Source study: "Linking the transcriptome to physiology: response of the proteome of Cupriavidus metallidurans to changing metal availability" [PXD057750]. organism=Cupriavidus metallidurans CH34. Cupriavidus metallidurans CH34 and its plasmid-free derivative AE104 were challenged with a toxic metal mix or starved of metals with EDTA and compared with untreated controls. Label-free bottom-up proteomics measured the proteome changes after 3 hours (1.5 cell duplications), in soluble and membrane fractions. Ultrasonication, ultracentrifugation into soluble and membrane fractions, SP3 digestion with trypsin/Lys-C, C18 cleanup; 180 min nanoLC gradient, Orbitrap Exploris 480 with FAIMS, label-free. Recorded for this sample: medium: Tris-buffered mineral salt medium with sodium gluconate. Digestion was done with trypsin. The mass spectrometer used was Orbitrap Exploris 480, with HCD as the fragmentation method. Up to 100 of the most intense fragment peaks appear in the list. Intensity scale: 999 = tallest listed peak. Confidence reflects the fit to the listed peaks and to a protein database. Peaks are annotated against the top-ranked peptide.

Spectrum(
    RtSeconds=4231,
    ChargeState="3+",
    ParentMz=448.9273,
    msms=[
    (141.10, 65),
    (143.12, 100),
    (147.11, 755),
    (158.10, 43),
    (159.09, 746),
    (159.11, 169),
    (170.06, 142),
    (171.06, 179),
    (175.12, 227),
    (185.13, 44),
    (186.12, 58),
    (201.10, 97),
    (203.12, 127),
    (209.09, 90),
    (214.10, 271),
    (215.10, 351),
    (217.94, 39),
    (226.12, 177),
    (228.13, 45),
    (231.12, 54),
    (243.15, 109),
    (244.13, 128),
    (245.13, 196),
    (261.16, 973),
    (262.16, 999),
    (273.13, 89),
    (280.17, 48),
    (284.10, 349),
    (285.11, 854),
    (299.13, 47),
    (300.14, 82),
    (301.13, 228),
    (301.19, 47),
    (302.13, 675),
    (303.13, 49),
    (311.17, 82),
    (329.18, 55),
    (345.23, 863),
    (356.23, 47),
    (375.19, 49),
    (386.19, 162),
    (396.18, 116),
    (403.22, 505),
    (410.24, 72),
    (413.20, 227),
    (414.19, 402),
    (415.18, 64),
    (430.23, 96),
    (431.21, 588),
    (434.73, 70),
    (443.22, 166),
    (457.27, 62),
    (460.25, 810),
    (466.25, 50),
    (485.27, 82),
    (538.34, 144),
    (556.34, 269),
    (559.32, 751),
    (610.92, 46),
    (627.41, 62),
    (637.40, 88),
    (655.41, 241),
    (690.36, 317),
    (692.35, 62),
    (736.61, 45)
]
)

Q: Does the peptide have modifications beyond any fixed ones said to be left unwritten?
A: Yes, specifically deamidation on N10.

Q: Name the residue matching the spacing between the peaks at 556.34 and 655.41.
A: Between the peaks lies a gap of 99.07, matching valine (V), for which the residue mass is 99.07.

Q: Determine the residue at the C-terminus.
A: Arginine [R].

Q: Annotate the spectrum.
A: 175.12 = y1 +R, 345.23 = y3 +GI, 460.25 = y4 +N(+0.98), 559.32 = y5 +V, 280.17 = y5(2+), 690.36 = y6 +M, 556.34 = b6, 655.41 = b7 +V, 443.22 = y4-NH3, 538.34 = b6-H2O, 637.40 = b7-H2O, 228.13 = internal-GGL, 243.15 = internal-KGG, 329.18 = internal-GGLT, 356.23 = internal-KGGL

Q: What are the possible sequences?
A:
* VKGGLTVMVN(+0.98)GIR [99%]

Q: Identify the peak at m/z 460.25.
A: Ion: y4. m/z: 460.25. Corresponds to the last 4 residues (NGIR), charge 1+.

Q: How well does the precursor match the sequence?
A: The computed m/z is 448.9271; the error is therefore +0.4 ppm.